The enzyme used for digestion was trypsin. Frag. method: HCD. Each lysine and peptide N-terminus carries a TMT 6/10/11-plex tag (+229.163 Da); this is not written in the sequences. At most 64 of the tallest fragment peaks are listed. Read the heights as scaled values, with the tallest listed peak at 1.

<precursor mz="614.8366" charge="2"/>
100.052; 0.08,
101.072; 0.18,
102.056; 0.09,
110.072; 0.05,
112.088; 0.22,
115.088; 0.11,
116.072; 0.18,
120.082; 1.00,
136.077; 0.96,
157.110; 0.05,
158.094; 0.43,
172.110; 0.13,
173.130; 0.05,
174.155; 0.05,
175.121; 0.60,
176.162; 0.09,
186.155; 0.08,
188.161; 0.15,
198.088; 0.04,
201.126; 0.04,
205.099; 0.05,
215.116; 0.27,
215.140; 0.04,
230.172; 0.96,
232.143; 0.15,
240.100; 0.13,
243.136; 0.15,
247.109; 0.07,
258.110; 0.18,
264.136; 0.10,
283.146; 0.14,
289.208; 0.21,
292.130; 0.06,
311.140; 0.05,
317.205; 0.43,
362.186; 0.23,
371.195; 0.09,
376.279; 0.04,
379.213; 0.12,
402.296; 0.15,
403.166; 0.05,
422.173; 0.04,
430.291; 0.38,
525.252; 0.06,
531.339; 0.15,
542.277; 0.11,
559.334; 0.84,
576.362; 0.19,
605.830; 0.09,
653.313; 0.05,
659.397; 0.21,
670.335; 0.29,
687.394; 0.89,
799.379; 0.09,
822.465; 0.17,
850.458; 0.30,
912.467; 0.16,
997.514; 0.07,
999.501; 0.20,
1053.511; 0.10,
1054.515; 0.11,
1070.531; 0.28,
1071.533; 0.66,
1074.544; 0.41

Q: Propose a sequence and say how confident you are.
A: SLEQYFGR
Estimated probability: 0.99

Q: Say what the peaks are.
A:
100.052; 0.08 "none",
101.072; 0.18 "imm(Q)",
102.056; 0.09 "imm(E)",
110.072; 0.05 "none",
112.088; 0.22 "imm(R-17)",
115.088; 0.11 "none",
116.072; 0.18 "none",
120.082; 1.00 "imm(F)",
136.077; 0.96 "imm(Y)",
157.110; 0.05 "y1-18",
158.094; 0.43 "y1-17",
172.110; 0.13 "none",
173.130; 0.05 "none",
174.155; 0.05 "none",
175.121; 0.60 "y1",
176.162; 0.09 "none",
186.155; 0.08 "none",
188.161; 0.15 "none",
198.088; 0.04 "none",
201.126; 0.04 "none",
205.099; 0.05 "internal FG",
215.116; 0.27 "y2-17",
215.140; 0.04 "internal LE-28",
230.172; 0.96 "intact tag",
232.143; 0.15 "y2",
240.100; 0.13 "internal EQ-18",
243.136; 0.15 "internal LE",
247.109; 0.07 "none",
258.110; 0.18 "internal EQ",
264.136; 0.10 "internal QY-28",
283.146; 0.14 "internal YF-28",
289.208; 0.21 "a1",
292.130; 0.06 "internal QY",
311.140; 0.05 "internal YF",
317.205; 0.43 "b1",
362.186; 0.23 "y3-17",
371.195; 0.09 "internal LEQ",
376.279; 0.04 "none",
379.213; 0.12 "y3",
402.296; 0.15 "a2",
403.166; 0.05 "none",
422.173; 0.04 "none",
430.291; 0.38 "b2",
525.252; 0.06 "y4-17",
531.339; 0.15 "a3",
542.277; 0.11 "y4",
559.334; 0.84 "b3",
576.362; 0.19 "none",
605.830; 0.09 "parent-18^2+",
653.313; 0.05 "y5-17",
659.397; 0.21 "a4",
670.335; 0.29 "y5",
687.394; 0.89 "b4",
799.379; 0.09 "y6",
822.465; 0.17 "a5",
850.458; 0.30 "b5",
912.467; 0.16 "y7",
997.514; 0.07 "none",
999.501; 0.20 "none",
1053.511; 0.10 "none",
1054.515; 0.11 "none",
1070.531; 0.28 "none",
1071.533; 0.66 "none",
1074.544; 0.41 "none"

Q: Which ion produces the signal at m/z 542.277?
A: That peak, m/z 542.277, is y4: the last 4 residues (YFGR), charge 1+.

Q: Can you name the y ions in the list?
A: y1, y2, y3, y4, y5, y6 and y7.

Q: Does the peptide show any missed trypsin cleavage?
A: Zero.